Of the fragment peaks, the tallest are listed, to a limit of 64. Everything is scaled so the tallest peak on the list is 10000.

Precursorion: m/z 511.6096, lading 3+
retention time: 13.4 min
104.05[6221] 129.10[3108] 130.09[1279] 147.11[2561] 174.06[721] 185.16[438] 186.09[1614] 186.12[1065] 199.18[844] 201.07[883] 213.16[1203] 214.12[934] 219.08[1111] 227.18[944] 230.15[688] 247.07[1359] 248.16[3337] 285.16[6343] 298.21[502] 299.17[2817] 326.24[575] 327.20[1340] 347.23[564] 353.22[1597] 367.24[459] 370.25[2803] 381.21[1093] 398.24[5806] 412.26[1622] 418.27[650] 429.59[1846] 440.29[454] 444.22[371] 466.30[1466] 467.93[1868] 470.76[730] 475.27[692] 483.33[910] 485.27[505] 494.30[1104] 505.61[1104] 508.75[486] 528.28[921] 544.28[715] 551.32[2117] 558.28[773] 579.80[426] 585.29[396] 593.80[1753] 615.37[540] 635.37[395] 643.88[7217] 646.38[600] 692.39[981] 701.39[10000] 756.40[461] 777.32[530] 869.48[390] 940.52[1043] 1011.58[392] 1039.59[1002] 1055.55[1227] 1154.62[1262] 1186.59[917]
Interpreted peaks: 147.11 -> y1, 248.16 -> y2, 347.23 -> y3, 418.27 -> y4, 646.38 -> y6, 551.32 -> y10^2, 615.37 -> y11^2, 643.88 -> y12^2, 429.59 -> y12^3, 467.93 -> y13^3, 247.07 -> b2, 444.22 -> b8^2, 508.75 -> b9^2, 558.28 -> b10^2, 1186.59 -> b11, 593.80 -> b11^2, 129.10 -> y1-H2O, 130.09 -> y1-NH3, 230.15 -> y2-H2O, 692.39 -> y13-H2O^2, 219.08 -> a2, 505.61 -> precursor-H2O^3, 186.12 -> int(GK), 104.05 -> immonium M
What it could be:
1. MDGKLRADEVAVTK - 98%
Measured neutral mass: 1531.807 Da | Residues the ladder does not order: L5-D8

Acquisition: Species listed for the study: Nitratidesulfovibrio vulgaris str. Hildenborough and Methanococcus maripaludis S2. Sample details: treatment: monoculture; material: whole cells; medium: CCMA medium, anaerobic, 37 °C; time: stationary phase. Proteolytic enzyme: trypsin. Peptides were fragmented with HCD and the spectra were recorded on Orbitrap Exploris 480.